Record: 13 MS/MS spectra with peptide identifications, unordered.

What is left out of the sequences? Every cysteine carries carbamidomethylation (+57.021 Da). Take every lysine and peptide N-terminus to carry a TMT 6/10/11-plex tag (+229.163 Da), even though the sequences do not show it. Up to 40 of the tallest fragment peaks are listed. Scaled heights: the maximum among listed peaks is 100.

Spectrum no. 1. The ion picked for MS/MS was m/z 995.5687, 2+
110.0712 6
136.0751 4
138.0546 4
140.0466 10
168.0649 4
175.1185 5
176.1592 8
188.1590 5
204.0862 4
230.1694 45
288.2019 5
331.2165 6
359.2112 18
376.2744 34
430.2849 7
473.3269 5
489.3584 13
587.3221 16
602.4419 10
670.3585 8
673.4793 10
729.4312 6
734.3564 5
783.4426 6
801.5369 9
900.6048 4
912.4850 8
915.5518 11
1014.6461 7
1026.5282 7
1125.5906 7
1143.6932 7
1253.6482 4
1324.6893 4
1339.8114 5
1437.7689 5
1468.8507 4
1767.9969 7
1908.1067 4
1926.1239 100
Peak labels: 230.1694: intact tag, 376.2744: y1, 359.2112: b1, 587.3221: b3, 489.3584: y2, 673.4793: y4, 602.4419: y3, 801.5369: y5, 912.4850: b6-CH4SO, 670.3585: b4-CH4SO, 1014.6461: y7, 1026.5282: b7-CH4SO, 430.2849: a2, 1125.5906: b8-CH4SO, 1143.6932: y8, 783.4426: b5-CH4SO, 331.2165: a1, 1339.8114: y10-CH4SO, 1437.7689: b11-CH4SO, 734.3564: b4, 1253.6482: b9-CH4SO, 900.6048: y6, 1324.6893: b10-CH4SO, 1468.8507: y11-CH4SO
First choice: EVEM(+15.99)IENVQALLK - 99%
Modifications: oxidation on M4
Explained intensity: 57%
Bonds covered: 11 of 12
Source protein: Tektin (NEMVEDRAFT_v1g229523, A7S6M2)
Species: Nematostella vectensis

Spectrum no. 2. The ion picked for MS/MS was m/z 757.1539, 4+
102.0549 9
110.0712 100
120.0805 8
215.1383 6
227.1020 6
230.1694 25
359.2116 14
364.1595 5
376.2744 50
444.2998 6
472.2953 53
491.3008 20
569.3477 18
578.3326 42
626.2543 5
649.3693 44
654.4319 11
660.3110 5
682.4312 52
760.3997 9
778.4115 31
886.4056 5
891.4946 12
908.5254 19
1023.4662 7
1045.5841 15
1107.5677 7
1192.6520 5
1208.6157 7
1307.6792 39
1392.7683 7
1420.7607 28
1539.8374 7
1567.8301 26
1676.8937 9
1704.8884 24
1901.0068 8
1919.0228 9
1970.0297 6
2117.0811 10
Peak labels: 110.0712: Imm-H, 472.2953: b2, 682.4312: b4, 376.2744: y1, 649.3693: y4, 578.3326: y3, 1307.6792: b9, 778.4115: y5, 1420.7607: b10, 1567.8301: b11, 230.1694: intact tag, 1704.8884: b12, 491.3008: y2, 908.5254: b6, 569.3477: b3, 1045.5841: b7, 359.2116: b1, 891.4946: y6, 654.4319: a4, 2117.0811: b16-H2O, 102.0549: Imm-E, 760.3997: y5-H2O, 1919.0228: b14, 1676.8937: a12, 120.0805: Imm-F, 1901.0068: b14-H2O, 1208.6157: y9, 1107.5677: y8, 1539.8374: a11, 1392.7683: a10, 444.2998: a2, 227.1020: PE internal, 215.1383: LT internal, 1192.6520: b8, 364.1595: PEH internal, 626.2543: PEHFD internal
First choice: EIPIPEHFDIFHLTSEIEASDK - 99%
Modifications: only the fixed ones
Explained intensity: 97%
Bonds covered: 19 of 21
Source protein: ATP-binding cassette sub-family F member 2 (NEMVEDRAFT_v1g244883, A7SFE5)
Species: Nematostella vectensis

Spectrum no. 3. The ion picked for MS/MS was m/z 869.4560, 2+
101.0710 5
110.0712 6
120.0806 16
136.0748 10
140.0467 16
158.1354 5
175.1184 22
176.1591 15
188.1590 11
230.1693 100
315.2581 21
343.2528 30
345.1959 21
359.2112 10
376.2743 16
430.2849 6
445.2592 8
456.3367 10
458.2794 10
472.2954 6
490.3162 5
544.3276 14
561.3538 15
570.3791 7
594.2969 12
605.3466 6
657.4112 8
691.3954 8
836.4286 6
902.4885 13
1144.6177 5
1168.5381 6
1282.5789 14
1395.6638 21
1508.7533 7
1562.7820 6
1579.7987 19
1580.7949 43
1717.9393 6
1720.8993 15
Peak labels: 230.1693: intact tag, 343.2528: b1, 175.1184: y1, 315.2581: a1, 1395.6638: y12, 1282.5789: y11, 902.4885: b6, 594.2969: y5, 136.0748: Imm-Y, 456.3367: b2, 657.4112: b4, 570.3791: b3, 1168.5381: y10, 836.4286: y7, 1144.6177: b8
First choice: IINSMNIEANAYR - 90%
Modifications: only the fixed ones
Explained intensity: 49%
Bonds covered: 7 of 12
Source protein: Death domain-containing protein (NEMVEDRAFT_v1g239513, A7RN40)
Species: Nematostella vectensis

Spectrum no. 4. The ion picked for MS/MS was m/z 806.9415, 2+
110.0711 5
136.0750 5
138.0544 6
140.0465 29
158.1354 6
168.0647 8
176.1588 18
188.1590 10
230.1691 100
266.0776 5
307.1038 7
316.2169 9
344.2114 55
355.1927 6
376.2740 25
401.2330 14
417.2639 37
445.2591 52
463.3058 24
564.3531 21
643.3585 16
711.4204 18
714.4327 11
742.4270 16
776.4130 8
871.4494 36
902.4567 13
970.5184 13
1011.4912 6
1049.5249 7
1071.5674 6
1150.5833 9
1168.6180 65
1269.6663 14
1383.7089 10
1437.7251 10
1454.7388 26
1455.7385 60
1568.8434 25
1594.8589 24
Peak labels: 230.1691: intact tag, 1168.6180: y8, 344.2114: b1, 445.2591: b2, 417.2639: a2, 871.4494: y5, 376.2740: y1, 463.3058: y2, 564.3531: y3, 711.4204: y4, 643.3585: b4, 742.4270: b5, 1269.6663: y9, 970.5184: y6, 902.4567: b6, 714.4327: a5, 316.2169: a1, 1049.5249: b7, 1071.5674: y7
First choice: NTPTVCFTSK - 99%
Modifications: only the fixed ones
Explained intensity: 64%
Bonds covered: 9 of 9
Source protein: Cyclin-G-associated kinase (NEMVEDRAFT_v1g96644, A7RX98)
Species: Nematostella vectensis

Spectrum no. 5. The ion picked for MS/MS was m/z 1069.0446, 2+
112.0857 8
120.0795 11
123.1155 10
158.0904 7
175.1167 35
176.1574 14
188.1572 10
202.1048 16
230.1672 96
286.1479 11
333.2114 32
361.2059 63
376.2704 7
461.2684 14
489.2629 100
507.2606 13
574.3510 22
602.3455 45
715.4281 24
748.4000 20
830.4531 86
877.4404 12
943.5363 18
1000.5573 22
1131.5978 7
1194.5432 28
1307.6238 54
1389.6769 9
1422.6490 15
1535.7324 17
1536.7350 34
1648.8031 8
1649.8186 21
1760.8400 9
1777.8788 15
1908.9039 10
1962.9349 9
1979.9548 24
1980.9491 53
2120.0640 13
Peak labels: 489.2629: b2, 230.1672: intact tag, 830.4531: b5, 361.2059: b1, 1307.6238: y11, 602.3455: b3, 175.1167: y1, 333.2114: a1, 1194.5432: y10, 715.4281: b4, 574.3510: a3, 1000.5573: b7, 748.4000: y6, 943.5363: b6, 1535.7324: y13, 1422.6490: y12, 461.2684: a2, 507.2606: y4, 877.4404: y7, 286.1479: y2-NH3, 120.0795: Imm-F, 1389.6769: b10, 1648.8031: y14, 112.0857: Imm-R-NH3, 158.0904: y1-NH3, 1131.5978: b8
First choice: MQILDIGMEELQGFQR - 99%
Modifications: only the fixed ones
Explained intensity: 76%
Bonds covered: 12 of 15
Source protein: Uncharacterized protein (NEMVEDRAFT_v1g10193, A7SSX1)
Species: Nematostella vectensis

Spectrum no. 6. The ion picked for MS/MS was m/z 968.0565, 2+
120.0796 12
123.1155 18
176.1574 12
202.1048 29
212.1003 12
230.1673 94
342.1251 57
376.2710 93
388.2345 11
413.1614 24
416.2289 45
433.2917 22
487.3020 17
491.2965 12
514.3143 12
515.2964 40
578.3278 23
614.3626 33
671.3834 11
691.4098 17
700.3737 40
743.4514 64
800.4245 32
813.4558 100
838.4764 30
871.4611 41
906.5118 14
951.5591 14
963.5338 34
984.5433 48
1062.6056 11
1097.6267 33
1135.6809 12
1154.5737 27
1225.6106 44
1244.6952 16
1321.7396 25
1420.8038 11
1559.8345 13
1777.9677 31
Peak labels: 230.1673: intact tag, 376.2710: y1, 984.5433: b8, 416.2289: b2, 871.4611: b7, 515.2964: b3, 1097.6267: b9, 614.3626: b4, 800.4245: b6, 838.4764: y5, 1321.7396: y10, 578.3278: y3, 691.4098: y4, 487.3020: a3, 1244.6952: b10, 951.5591: y6, 1559.8345: b13, 1135.6809: y8, 120.0796: Imm-F, 491.2965: y2, 1420.8038: y11, 388.2345: a2, 671.3834: b5
First choice: GEVVGEALIFLSDK - 99%
Modifications: only the fixed ones
Explained intensity: 55%
Bonds covered: 12 of 13
Source protein: C2 domain-containing protein (NEMVEDRAFT_v1g205524, A7S1X8)
Species: Nematostella vectensis

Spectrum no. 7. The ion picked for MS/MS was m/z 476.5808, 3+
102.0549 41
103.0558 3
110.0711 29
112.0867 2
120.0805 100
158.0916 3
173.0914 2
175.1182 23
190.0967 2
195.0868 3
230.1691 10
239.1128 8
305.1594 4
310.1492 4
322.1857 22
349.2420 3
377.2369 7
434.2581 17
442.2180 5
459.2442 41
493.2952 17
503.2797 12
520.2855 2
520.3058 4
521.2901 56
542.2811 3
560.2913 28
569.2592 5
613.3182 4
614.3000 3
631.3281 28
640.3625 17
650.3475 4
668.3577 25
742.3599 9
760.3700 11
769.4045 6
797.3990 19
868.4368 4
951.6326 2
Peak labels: 120.0805: Imm-F, 521.2901: b3, 459.2442: y3, 102.0549: Imm-E, 110.0711: Imm-H, 560.2913: y4, 631.3281: y5, 668.3577: b4, 175.1182: y1, 322.1857: y2, 797.3990: b5, 493.2952: a3, 640.3625: a4, 434.2581: b2, 503.2797: b3-H2O, 760.3700: y6, 230.1691: intact tag, 742.3599: y6-H2O, 239.1128: TH internal, 377.2369: b1, 769.4045: a5, 442.2180: y3-NH3, 305.1594: y2-NH3, 613.3182: y5-H2O, 868.4368: b6, 310.1492: ATH internal, 650.3475: b4-H2O, 542.2811: y4-H2O, 158.0916: y1-NH3, 614.3000: y5-NH3, 349.2420: a1, 112.0867: Imm-R-NH3, 173.0914: AT internal
First choice: FGSFEATHFR - 99%
Modifications: only the fixed ones
Explained intensity: 96%
Bonds covered: 9 of 9
Source protein: Cystatin domain-containing protein (NEMVEDRAFT_v1g188037, A7SC06)
Species: Nematostella vectensis

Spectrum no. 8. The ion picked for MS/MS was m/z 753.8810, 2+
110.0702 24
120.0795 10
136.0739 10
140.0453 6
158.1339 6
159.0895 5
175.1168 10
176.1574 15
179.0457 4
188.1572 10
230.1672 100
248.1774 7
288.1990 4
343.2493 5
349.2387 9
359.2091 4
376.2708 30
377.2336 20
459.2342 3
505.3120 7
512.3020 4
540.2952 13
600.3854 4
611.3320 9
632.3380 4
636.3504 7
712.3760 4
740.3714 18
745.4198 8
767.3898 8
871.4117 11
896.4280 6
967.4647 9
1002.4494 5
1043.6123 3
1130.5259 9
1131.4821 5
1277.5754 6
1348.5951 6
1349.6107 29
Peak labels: 230.1672: intact tag, 376.2708: y1, 377.2336: b1, 740.3714: b4, 540.2952: b2, 871.4117: b5, 120.0795: Imm-F, 136.0739: Imm-Y, 349.2387: a1, 967.4647: y6, 611.3320: b3, 1130.5259: y7, 767.3898: y4, 505.3120: y2, 636.3504: y3, 896.4280: y5, 1002.4494: b6, 1131.4821: b7, 512.3020: a2, 712.3760: a4
First choice: FYAEMMEK - 90%
Modifications: only the fixed ones
Explained intensity: 64%
Bonds covered: 7 of 7
Source protein: Probable ATP-dependent RNA helicase DDX23 (NEMVEDRAFT_v1g228991, A7RYA5)
Species: Nematostella vectensis

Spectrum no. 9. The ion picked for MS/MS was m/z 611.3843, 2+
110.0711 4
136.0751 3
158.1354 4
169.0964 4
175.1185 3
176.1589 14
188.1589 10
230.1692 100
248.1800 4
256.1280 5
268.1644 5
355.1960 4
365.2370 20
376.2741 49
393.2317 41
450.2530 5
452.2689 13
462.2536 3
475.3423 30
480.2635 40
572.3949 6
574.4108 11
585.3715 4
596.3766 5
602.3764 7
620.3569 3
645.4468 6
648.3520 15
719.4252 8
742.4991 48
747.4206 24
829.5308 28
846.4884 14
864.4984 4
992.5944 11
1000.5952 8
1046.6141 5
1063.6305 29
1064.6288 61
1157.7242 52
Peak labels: 230.1692: intact tag, 376.2741: y1, 742.4991: y5, 393.2317: b1, 480.2635: b2, 475.3423: y2, 829.5308: y6, 747.4206: b5, 365.2370: a1, 648.3520: b4, 846.4884: b6, 452.2689: a2, 574.4108: y3, 719.4252: a5, 602.3764: precursor-H2O++, 645.4468: y4, 268.1644: PAV internal, 256.1280: SPA internal, 169.0964: PA internal, 355.1960: SPAV internal, 136.0751: Imm-Y, 620.3569: a4, 462.2536: b2-H2O
First choice: YSPAVVK - 99%
Modifications: only the fixed ones
Explained intensity: 68%
Bonds covered: 6 of 6
Source protein: Structural maintenance of chromosomes protein (NEMVEDRAFT_v1g237840, A7RFF3)
Species: Nematostella vectensis

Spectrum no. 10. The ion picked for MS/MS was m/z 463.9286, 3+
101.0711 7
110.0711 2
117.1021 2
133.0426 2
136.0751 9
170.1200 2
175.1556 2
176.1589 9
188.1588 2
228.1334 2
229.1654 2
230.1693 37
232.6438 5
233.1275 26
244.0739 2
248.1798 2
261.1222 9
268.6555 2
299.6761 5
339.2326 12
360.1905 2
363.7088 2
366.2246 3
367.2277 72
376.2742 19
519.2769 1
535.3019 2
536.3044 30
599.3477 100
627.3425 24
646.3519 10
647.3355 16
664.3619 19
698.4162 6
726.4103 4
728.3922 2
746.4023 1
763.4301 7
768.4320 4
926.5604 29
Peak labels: 599.3477: a3, 367.2277: b1, 230.1693: intact tag, 536.3044: y2, 233.1275: PY-CO internal, 627.3425: b3, 376.2742: y1, 664.3619: y3, 647.3355: y3-NH3, 339.2326: a1, 646.3519: y3-H2O, 136.0751: Imm-Y, 261.1222: PY internal, 763.4301: y4, 101.0711: Imm-Q, 698.4162: a4, 232.6438: b2++, 726.4103: b4, 268.6555: y2++, 363.7088: b4++, 133.0426: Imm-C(cam), 110.0711: Imm-H, 228.1334: VQ internal, 360.1905: PYV internal, 746.4023: y4-NH3, 519.2769: y2-NH3
First choice: HPYVQCK - 99%
Modifications: only the fixed ones
Explained intensity: 86%
Bonds covered: 6 of 6
Source protein: Uncharacterized protein (NEMVEDRAFT_v1g245535, A7SIT4)
Species: Nematostella vectensis

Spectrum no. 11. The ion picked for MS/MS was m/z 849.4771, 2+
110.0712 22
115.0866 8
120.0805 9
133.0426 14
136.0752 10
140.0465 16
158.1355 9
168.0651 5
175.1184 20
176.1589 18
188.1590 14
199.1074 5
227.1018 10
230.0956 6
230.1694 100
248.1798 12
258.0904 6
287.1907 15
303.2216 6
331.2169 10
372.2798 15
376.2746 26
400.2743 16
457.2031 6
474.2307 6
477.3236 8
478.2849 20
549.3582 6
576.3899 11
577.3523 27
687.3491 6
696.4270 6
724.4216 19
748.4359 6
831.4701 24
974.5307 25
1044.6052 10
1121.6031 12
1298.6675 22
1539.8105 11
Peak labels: 230.1694: intact tag, 577.3523: b3, 376.2746: y1, 974.5307: y7, 478.2849: b2, 724.4216: b4, 1121.6031: y8, 576.3899: y3, 331.2169: b1, 120.0805: Imm-F, 477.3236: y2, 549.3582: a3, 748.4359: y5, 696.4270: a4, 303.2216: a1
First choice: TFVFPEGDVTK - 99%
Modifications: only the fixed ones
Explained intensity: 48%
Bonds covered: 8 of 10

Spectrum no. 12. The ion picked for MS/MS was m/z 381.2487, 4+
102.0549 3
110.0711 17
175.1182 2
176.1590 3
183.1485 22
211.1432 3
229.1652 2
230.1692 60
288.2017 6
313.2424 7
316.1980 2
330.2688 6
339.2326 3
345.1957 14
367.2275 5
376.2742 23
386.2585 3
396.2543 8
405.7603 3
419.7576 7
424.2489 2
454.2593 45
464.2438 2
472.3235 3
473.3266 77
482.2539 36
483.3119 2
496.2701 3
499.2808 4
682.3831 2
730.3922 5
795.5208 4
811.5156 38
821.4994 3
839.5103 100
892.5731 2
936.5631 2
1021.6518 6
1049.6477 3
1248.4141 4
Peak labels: 839.5103: b3, 473.3266: y2, 230.1692: intact tag, 454.2593: a2, 811.5156: a3, 482.2539: b2, 376.2742: y1, 183.1485: PL-CO internal, 110.0711: Imm-H, 345.1957: b1, 1021.6518: a5, 821.4994: b3-H2O, 1049.6477: b5, 211.1432: PL internal, 936.5631: b4, 464.2438: b2-H2O
First choice: DHKPLPK - 99%
Modifications: only the fixed ones
Explained intensity: 83%
Bonds covered: 6 of 6
Source protein: LolA-like domain-containing protein (NEMVEDRAFT_v1g62749, A7RUC8)
Species: Nematostella vectensis

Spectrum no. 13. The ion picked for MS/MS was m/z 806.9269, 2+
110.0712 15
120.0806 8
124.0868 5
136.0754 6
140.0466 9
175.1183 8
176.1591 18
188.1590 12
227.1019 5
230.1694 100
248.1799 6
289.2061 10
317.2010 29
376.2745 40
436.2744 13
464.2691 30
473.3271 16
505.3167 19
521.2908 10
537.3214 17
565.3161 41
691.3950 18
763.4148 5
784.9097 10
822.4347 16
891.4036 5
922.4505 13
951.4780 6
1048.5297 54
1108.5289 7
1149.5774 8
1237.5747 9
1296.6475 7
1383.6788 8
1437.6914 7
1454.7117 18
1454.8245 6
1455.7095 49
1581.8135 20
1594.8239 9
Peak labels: 230.1694: intact tag, 1048.5297: y6, 565.3161: b3, 376.2745: y1, 464.2691: b2, 317.2010: b1, 505.3167: y2, 691.3950: y3, 537.3214: a3, 822.4347: y4, 922.4505: b6, 436.2744: a2, 289.2061: a1, 1237.5747: b8, 1149.5774: y7, 120.0806: Imm-F, 1296.6475: y8, 1108.5289: b7, 951.4780: y5, 227.1019: PE internal
First choice: SFTPEMWEK - 99%
Modifications: only the fixed ones
Explained intensity: 65%
Bonds covered: 8 of 8
Source protein: SEC7 domain-containing protein (NEMVEDRAFT_v1g102625, A7S350)
Species: Nematostella vectensis

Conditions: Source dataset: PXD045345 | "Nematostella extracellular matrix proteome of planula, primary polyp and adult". Sample: Nematostella vectensis. The proteins were cleaved with trypsin. Note that the instrument was Q Exactive.